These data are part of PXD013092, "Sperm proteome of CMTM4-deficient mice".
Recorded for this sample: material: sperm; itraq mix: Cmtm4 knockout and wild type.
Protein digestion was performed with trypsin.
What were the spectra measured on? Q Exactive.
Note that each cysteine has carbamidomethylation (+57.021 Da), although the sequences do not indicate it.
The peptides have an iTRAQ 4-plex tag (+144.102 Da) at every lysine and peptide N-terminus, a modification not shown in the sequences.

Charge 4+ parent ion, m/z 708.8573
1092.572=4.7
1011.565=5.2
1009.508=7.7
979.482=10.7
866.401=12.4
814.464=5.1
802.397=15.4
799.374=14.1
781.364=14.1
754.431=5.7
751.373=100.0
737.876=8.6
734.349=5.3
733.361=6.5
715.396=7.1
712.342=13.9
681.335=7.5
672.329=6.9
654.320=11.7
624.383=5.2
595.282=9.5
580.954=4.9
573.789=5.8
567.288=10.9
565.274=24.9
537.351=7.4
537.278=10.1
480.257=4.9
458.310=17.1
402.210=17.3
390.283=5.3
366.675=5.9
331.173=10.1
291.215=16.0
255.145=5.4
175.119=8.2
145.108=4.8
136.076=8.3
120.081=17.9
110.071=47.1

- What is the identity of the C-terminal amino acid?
  Arginine, symbol R.

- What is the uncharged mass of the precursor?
  The value is 2831.400 Da, the product of (m/z − 1.00728) and 4.

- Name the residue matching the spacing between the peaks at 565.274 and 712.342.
  The residue mass of phenylalanine (F) is 147.068, which matches the gap of 147.068.

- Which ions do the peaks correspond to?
  175.119 is y1, 480.257 is y4, 567.288 is y5, 654.320 is y6, 751.373 is y7, 866.401 is y8, 979.482 is y9, 1092.572 is y10, 331.173 is b2, 402.210 is b3, 565.274 is b4, 712.342 is b5, 799.374 is b6, 1009.508 is b8, 573.789 is b9²⁺, 681.335 is b11²⁺, 737.876 is b12²⁺, 802.397 is b13²⁺, 580.954 is b14³⁺, 733.361 is y7-H2O, 734.349 is y7-NH3, 781.364 is b6-H2O, 672.329 is b11-H2O²⁺, 537.278 is a4, 110.071 is imm H, 120.081 is imm F, 136.076 is imm Y, 145.108 is tag ion

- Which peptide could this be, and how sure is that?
  1. ADAYFSPIHSQLEHLLDPSSFTGR (confidence 0.99)

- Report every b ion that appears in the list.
  b2, b3, b4, b5, b6, b8, b9, b11, b12, b13 and b14.